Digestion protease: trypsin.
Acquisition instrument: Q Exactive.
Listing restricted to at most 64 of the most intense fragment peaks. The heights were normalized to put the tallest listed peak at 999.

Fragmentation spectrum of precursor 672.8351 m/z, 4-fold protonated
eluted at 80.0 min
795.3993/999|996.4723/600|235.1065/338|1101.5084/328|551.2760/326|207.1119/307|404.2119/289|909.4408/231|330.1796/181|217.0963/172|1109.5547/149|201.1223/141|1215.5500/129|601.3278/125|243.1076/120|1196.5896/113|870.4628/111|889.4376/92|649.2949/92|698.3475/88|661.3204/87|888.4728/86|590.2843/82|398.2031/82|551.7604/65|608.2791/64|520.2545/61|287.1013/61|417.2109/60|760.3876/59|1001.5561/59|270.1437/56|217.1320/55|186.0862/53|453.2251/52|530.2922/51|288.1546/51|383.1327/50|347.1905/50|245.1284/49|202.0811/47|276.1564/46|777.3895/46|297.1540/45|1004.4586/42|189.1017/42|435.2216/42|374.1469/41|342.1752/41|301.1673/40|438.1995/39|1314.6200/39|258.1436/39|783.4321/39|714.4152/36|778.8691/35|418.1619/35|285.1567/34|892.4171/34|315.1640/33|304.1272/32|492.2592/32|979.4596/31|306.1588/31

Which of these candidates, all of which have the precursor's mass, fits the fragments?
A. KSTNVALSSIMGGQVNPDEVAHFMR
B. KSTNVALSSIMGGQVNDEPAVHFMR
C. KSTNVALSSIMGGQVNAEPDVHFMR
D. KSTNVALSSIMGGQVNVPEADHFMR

Which one? A, KSTNVALSSIMGGQVNPDEVAHFMR. The b and y ion matches total 18 for A, 15 for B, 14 for C and 14 for D.

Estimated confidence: high
Peak assignments: 306.1588 y2, 453.2251 y3, 590.2843 y4, 661.3204 y5, 760.3876 y6, 889.4376 y7, 1004.4586 y8, 1101.5084 y9, 1215.5500 y10, 608.2791 y10++, 1314.6200 y11, 778.8691 y14++, 530.2922 b5, 601.3278 b6, 301.1673 b6++, 714.4152 b7, 888.4728 b9, 1001.5561 b10, 649.2949 y11-NH3++, 892.4171 y16-NH3++, 207.1119 b4-H2O++, 783.4321 b8-H2O, 870.4628 b9-H2O, 1109.5547 b22-H2O++, 243.1076 int(GGQ), 270.1437 int(LSS-H2O), 285.1567 int(NVA), 288.1546 int(LSS), 297.1540 int(TNV-H2O), 315.1640 int(TNV), 342.1752 int(QVN), 374.1469 int(MGGQ)
Looks chimeric with: FSISNPFFGAEK [z=2] - 235.1065 b2, 276.1564 y2, 347.1905 y3, 404.2119 y4, 435.2216 b4, 551.2760 y5, 698.3475 y6, 795.3993 y7, 909.4408 y8, 996.4723 y9, 1196.5896 y11